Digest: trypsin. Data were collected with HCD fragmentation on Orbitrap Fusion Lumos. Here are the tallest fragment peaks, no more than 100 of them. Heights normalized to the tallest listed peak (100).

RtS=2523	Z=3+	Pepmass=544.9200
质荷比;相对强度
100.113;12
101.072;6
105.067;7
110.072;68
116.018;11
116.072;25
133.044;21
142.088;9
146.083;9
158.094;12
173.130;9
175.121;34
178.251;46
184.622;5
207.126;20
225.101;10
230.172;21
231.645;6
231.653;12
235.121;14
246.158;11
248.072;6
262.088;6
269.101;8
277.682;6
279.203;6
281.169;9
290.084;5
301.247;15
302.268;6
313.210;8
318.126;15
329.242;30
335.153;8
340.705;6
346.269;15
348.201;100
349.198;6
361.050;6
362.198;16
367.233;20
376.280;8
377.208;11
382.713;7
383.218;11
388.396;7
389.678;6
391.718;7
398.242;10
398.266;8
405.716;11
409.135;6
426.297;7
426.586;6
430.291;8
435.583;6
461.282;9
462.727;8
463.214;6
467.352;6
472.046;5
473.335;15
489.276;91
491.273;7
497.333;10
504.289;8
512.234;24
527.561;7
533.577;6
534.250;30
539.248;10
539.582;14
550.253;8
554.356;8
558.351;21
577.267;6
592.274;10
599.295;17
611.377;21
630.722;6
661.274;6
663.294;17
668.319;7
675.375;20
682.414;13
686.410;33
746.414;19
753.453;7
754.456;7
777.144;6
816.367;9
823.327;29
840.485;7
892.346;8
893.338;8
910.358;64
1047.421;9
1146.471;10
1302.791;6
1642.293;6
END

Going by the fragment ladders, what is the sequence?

Neutral precursor mass: 1631.738 Da, from m/z 544.9200 at charge 3+.

Reading from the C-terminal end, the y series starts at water plus a proton (19.018):
y1 175.121: +156.103 = R
y2 335.153: +160.032 = C(+57.02)
y3 463.214: +128.061 = Q
y4 534.250: +71.036 = A
y5 663.294: +129.044 = E
y6 823.327: +160.033 = C(+57.02)
y7 910.358: +87.031 = S
y8 1047.421: +137.063 = H
Step from the final y ion to the whole peptide (MH+): 585.32 = a gap that this step does not resolve

Starting from a proton (1.007), the b series reads from the N-terminus:
b1 329.242: +328.235 = V with the terminal +229.16
b2 489.276: +160.034 = C(+57.02)

Across the two ladders, b 489.276 to the complement of y 1047.421: 97.06 = P

The peptide that matches is (+229.16)-VC(+57.02)PHSC(+57.02)EAQC(+57.02)R, with a calculated mass of 1631.717 Da.

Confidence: 0.99
Annotated peaks: 489.276 is b2, 110.072 is imm. H, 910.358 is y7, 175.121 is y1, 329.242 is b1, 534.250 is y4, 823.327 is y6, 230.172 is whole tag, 133.044 is imm. C(cam), 663.294 is y5, 362.198 is b4^2, 301.247 is a1, 318.126 is y2-NH3, 539.582 is precursor-NH3^3 13C, 158.094 is y1-NH3, 405.716 is b5^2, 539.248 is precursor-NH3^3, 461.282 is a2, 1047.421 is y8, 335.153 is y2, 892.346 is y7-H2O, 550.253 is b7^2, 893.338 is y7-NH3, 463.214 is y3, 101.072 is imm. Q